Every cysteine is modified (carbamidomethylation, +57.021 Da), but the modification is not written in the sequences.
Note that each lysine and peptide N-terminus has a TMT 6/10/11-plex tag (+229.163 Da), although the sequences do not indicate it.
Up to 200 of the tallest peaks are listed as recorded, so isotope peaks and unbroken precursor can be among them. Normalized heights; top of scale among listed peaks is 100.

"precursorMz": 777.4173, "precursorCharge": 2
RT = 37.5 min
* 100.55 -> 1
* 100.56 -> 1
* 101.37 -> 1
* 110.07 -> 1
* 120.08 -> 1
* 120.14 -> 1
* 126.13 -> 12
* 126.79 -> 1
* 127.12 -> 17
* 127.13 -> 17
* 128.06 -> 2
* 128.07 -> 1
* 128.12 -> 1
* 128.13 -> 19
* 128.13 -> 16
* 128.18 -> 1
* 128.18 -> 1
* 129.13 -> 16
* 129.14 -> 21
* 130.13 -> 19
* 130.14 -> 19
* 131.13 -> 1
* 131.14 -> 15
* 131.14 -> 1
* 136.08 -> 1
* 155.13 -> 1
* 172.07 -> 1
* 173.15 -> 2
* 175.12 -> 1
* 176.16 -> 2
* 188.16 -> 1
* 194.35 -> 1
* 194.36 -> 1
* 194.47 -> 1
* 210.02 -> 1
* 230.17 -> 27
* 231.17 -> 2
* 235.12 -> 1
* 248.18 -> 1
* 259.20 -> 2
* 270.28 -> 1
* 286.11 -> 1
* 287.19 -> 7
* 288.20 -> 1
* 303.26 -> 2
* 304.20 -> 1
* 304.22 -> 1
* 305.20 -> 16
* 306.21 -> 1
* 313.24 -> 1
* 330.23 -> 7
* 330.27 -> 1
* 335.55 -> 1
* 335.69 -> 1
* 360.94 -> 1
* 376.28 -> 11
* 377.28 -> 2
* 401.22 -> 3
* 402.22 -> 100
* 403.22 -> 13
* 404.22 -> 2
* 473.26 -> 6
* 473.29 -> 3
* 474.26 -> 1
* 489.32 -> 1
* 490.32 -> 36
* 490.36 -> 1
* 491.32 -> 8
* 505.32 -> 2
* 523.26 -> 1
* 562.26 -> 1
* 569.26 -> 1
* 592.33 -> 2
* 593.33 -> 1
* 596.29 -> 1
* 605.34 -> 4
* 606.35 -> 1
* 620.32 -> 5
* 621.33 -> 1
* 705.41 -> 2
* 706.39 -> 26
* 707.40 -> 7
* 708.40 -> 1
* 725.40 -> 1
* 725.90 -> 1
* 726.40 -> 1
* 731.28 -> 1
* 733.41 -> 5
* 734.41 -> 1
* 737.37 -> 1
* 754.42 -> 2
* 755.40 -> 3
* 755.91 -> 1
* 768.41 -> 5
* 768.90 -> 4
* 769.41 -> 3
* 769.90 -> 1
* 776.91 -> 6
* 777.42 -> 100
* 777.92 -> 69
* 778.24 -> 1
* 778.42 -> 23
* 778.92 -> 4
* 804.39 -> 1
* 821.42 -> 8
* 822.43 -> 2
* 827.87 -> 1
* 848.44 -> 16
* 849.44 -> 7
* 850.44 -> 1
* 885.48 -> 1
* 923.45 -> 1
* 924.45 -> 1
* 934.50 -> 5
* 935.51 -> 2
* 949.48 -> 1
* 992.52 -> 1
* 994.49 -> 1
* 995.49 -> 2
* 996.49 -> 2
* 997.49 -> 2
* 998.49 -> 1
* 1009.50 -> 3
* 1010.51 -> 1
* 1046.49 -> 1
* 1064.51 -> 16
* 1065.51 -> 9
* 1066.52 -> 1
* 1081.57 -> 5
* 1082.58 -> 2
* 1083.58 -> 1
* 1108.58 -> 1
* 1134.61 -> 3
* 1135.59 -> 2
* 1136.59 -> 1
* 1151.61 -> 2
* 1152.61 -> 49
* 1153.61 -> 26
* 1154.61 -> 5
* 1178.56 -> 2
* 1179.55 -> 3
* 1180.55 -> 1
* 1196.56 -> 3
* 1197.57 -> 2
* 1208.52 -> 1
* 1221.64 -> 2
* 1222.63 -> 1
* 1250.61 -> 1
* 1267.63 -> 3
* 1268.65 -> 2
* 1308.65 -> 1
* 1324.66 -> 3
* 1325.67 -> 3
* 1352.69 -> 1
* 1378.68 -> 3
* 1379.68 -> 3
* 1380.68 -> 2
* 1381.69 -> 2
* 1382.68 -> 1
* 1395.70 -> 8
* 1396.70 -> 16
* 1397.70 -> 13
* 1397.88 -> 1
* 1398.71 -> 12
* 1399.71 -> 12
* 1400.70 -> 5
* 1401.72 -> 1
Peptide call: GN(+0.98)AFLDTDNK
Probability correct: 99%
Modifications: deamidation on N2
Chemical formula: C62[13C]8H110N14[15N]2O23
Calculated mass: 1552.8139 Da
Precursor mass error: +4.0 ppm
Explained intensity: 80%
Backbone bonds with an ion: 9 of 9
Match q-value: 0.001
Species: Mus musculus
Measured neutral mass: 1552.820 Da
Annotated peaks:
- 376.28: y1
- 490.32: y2
- 605.34: y3
- 706.39: y4
- 821.42: y5
- 934.50: y6
- 1081.57: y7
- 1152.61: y8
- 1267.63: y9
- 287.19: b1
- 402.22: b2
- 473.26: b3
- 620.32: b4
- 733.41: b5
- 848.44: b6
- 949.48: b7
- 1064.51: b8
- 1178.56: b9
- 473.29: y2-NH3
- 1134.61: y8-H2O
- 1135.59: y8-NH3
- 1250.61: y9-NH3
- 1046.49: b8-H2O
- 259.20: a1
- 592.33: a4
- 768.41: parent-H2O(2+)
- 777.42: parent(2+)
- 120.08: Imm-F
- 230.17: intact tag
- 126.13: tag reporter
- 127.12: tag reporter
- 127.13: tag reporter
- 128.12: tag reporter
- 128.13: tag reporter
- 128.13: tag reporter
- 129.13: tag reporter
- 129.14: tag reporter
- 130.13: tag reporter
- 130.14: tag reporter
- 131.13: tag reporter
- 131.14: tag reporter
- 131.14: tag reporter
- 231.17: intact tag M+1
- 288.20: b1 M+1
- 377.28: y1 M+1
- 403.22: b2 M+1
- 404.22: b2 M+2
- 474.26: b3 M+1
- 491.32: y2 M+1
- 593.33: a4 M+1
- 606.35: y3 M+1
- 621.33: b4 M+1
- 707.40: y4 M+1
- 708.40: y4 M+2
- 734.41: b5 M+1
- 768.90: parent-H2O(2+) M+1
- 769.41: parent-H2O(2+) M+2
- 769.90: parent-H2O(2+) M+3
- 777.92: parent(2+) M+1
- 778.42: parent(2+) M+2
- 778.92: parent(2+) M+3
- 822.43: y5 M+1
- 849.44: b6 M+1
- 850.44: b6 M+2
- 935.51: y6 M+1
- 1065.51: b8 M+1
- 1066.52: b8 M+2
- 1082.58: y7 M+1
- 1083.58: y7 M+2
- 1136.59: y8-NH3 M+1
- 1153.61: y8 M+1
- 1154.61: y8 M+2

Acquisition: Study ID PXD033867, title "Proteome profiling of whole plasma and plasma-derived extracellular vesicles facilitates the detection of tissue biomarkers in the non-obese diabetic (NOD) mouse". The specimen is from Mus musculus. Plasma from pre-diabetic NOD mice (a type 1 diabetes model) was profiled as whole depleted plasma and as plasma-derived extracellular vesicle fractions. The aim was to test whether parallel analysis increases proteome depth and helps find tissue-enriched proteins. The sample: strain: NOD; fraction: HiRIEF fraction 02. Cleaved with trypsin. Instrument and fragmentation method: Q Exactive HF, HCD.